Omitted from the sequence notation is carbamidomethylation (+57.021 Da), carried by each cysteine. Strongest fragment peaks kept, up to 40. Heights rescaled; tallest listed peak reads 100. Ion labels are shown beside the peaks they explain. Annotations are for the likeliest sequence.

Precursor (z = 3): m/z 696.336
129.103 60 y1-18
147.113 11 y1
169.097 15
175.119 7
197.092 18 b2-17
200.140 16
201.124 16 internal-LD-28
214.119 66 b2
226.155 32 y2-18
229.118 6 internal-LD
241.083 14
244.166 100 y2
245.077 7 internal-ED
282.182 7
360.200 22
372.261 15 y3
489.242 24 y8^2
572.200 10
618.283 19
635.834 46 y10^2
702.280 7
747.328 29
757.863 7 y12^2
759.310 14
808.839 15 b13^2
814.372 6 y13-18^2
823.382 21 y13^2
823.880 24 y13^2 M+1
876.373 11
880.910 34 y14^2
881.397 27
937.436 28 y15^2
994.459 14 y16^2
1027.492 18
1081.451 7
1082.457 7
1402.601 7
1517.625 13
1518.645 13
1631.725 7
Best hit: VNLDMEDHRDEDFVKPK
Est. probability: 0.99
Elemental formula: C89H139N25O31S
Calculated monoisotopic mass: 2085.9790 Da
Explained intensity: 67%
Bond coverage: 11 of 16
Taxon: Homo sapiens
Observed mass: 2085.986 Da
Residues the ladder does not order: E6-D7, H8-R9, D10-F13

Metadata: Material from Homo sapiens was analysed. Fragmentation type: HCD.